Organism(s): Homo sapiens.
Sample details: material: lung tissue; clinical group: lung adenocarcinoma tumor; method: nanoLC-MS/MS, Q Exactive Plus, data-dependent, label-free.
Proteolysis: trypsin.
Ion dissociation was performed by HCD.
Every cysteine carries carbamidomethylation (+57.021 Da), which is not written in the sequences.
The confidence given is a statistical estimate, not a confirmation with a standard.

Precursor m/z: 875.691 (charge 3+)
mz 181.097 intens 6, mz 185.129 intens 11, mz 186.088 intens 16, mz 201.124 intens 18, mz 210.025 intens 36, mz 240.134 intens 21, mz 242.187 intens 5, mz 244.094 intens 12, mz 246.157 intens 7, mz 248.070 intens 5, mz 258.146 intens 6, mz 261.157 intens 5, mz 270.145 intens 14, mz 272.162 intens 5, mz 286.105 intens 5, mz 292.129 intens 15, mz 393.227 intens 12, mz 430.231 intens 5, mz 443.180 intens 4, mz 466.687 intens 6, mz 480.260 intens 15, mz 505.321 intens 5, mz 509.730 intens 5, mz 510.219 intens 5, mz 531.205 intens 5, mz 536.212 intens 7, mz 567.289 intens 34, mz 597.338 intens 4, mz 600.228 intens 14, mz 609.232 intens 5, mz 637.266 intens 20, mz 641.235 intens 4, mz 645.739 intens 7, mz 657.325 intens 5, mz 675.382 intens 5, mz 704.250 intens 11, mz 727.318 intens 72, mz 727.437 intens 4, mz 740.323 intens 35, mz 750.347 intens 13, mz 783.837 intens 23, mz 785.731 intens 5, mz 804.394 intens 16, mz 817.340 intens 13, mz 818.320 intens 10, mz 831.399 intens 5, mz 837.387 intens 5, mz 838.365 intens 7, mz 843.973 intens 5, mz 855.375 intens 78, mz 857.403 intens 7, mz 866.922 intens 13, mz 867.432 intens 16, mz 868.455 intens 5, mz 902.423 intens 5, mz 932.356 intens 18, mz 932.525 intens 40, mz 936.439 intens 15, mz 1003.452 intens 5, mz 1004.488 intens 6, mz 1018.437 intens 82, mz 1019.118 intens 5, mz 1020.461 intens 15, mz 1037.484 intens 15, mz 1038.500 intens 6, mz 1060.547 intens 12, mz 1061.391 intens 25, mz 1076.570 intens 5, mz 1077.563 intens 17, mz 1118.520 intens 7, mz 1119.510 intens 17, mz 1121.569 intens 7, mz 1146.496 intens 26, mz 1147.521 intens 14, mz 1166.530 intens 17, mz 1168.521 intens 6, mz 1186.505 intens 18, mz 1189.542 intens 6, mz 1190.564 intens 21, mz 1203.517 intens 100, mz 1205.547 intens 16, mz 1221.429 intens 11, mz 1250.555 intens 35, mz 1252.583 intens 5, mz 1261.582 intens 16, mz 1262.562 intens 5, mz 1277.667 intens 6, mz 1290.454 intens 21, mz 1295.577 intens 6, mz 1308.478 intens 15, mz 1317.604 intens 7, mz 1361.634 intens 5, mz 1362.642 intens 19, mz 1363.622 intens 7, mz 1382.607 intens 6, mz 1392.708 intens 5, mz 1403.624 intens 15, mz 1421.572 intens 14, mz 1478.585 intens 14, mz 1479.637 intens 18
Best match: YQCHDIDECSLGQYQCSSFAR with an M+1 precursor (confidence 0.90)
Molecular formula: C108H158N32O39S3
Intensity explained: 49%
Backbone bonds with an ion: 16 of 20
Source protein: Nephronectin (NPNT, Q6UXI9)
Protein positions: 210-230
Residues whose order the peaks leave open: Y1-Q2, C3-D5, A20-R21
Assignments:
- 186.088: int. GQ
- 201.124: int. SL
- 240.134: int. SLG-18
- 246.157: y2
- 248.070: int. CS
- 258.146: int. SLG
- 286.105: b4-18^2
- 292.129: b2
- 393.227: y3
- 466.687: b7^2
- 480.260: y4
- 509.730: y8^2
- 531.205: b8^2
- 567.289: y5
- 645.739: b10-18^2
- 704.250: b5
- 727.318: y6
- 817.340: b6
- 838.365: y7-17
- 855.375: y7
- 932.356: b7
- 1018.437: y8
- 1061.391: b8
- 1146.496: y9
- 1186.505: y10-17
- 1203.517: y10
- 1221.429: b9
- 1290.454: b10-18
- 1308.478: b10
- 1403.624: y12
- 1421.572: b11
- 1478.585: b12